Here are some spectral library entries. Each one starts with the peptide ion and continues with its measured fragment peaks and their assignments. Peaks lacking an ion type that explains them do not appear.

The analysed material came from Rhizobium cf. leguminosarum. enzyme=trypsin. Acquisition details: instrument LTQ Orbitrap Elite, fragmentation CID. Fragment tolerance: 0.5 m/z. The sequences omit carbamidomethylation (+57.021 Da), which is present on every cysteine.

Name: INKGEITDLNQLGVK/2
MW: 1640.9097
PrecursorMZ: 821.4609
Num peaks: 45
302.98 7 y3
356.09 10 b3
413.04 5 b4
416.18 7 y4
525.15 10 b5-NH3
542.17 20 b5
638.36 13 b6-NH3
655.20 40 b6
656.27 9 b6+i
658.27 22 y6
659.11 5 y6+i
708.22 90 y13(2+)
738.35 5 b7-H2O
739.28 6 b7-NH3
756.35 23 b7
757.40 5 b7+i
764.87 28 y14(2+)
771.36 45 y7
772.43 21 y7+i
812.78 67 p-H2O(2+)
853.27 5 b8-H2O
871.37 30 b8
872.37 10 b8+i
886.44 38 y8
887.45 13 y8+i
984.40 11 b9
985.54 7 b9+i
987.45 96 y9
988.45 41 y9+i
1098.47 9 b10
1100.60 53 y10
1101.53 33 y10+i
1226.57 11 b11
1227.63 5 b11+i
1229.55 27 y11
1230.58 20 y11+i
1268.63 7 y12-H2O
1269.49 7 y12-NH3
1286.62 100 y12
1287.63 61 y12+i
1339.61 16 b12
1340.69 8 b12+i
1414.76 8 y13
1495.74 7 b14
1496.65 6 b14+i
ID confidence: very strong